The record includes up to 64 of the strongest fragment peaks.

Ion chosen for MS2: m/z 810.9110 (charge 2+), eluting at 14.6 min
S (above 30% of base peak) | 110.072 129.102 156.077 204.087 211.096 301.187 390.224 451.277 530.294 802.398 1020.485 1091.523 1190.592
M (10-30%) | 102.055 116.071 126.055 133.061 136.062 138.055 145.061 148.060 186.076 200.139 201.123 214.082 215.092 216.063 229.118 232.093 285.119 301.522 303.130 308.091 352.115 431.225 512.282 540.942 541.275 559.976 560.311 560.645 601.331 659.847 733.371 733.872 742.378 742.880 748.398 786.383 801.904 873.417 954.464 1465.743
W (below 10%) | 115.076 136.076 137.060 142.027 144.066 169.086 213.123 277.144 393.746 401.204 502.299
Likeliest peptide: SGSAKVAFSATRSTNH (confident, 99%)
PTMs: none | Chemical formula: C67H109N23O24 | Calculated mass: 1619.8016 Da | Mass error: +3.6 ppm | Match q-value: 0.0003 | Protein: Cerebellin-2 (Cbln2, Q8BGU2) | Residues: 88-103 | Species: Mus musculus | Measured neutral mass: 1619.807 Da
Marked peaks: y1 +H (156.077) | y7 (786.383) | y8 +S (873.417) | y9 +F (1020.485) | y10 +A (1091.523) | y11 +V (1190.592) | y12++ +K (659.847) | b2 +SG (145.061) | b3 +S (232.093) | b4 +A (303.130) | b5 +K (431.225) | b6 +V (530.294) | b7 +A (601.331) | b8 +F (748.398) | b15 (1465.743) | b15++ (733.371) | b3-H2O (214.082) | b4-H2O (285.119) | b6-H2O (512.282) | a6 (502.299) | parent-H2O++ (801.904) | parent-NH3++ (802.398) | int AK (200.139) | imm(H) (110.072) | b15++ isotope (733.872)

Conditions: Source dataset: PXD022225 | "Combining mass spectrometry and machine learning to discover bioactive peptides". The sample comes from Mus musculus. Protease: none. The fragmentation method was HCD.